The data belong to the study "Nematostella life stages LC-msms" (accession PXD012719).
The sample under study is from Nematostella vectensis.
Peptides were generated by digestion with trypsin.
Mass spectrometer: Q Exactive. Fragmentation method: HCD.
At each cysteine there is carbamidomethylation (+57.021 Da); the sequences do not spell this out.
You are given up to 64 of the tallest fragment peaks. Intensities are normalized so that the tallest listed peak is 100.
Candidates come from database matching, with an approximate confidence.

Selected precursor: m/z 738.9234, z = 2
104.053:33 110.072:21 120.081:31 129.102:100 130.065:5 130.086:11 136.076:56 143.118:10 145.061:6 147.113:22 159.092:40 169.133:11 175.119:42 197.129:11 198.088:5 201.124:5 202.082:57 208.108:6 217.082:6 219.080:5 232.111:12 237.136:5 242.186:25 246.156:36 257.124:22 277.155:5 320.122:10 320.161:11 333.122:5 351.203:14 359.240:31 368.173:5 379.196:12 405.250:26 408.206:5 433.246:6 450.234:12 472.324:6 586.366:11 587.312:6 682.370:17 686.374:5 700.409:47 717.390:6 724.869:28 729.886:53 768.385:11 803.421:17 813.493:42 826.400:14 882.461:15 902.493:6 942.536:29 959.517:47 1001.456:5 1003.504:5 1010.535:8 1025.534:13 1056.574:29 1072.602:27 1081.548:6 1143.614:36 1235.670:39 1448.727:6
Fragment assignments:
136.08: imm Y
175.12: y(1)
242.19: b(2)
405.25: b(3)
433.25: int. YLGV
803.42: y(7)
902.49: y(8)
959.52: y(9)
1072.60: y(10)
1235.67: y(11)
Interpretation: LKYLGVETVLGER
Reliability: firm, 99%
Molecular formula: C67H113N17O20
Error: -1.7 ppm
Share of listed intensity explained: 23%
Bond coverage: 6 of 12
Organism: Nematostella vectensis
Measured neutral mass: 1475.832 Da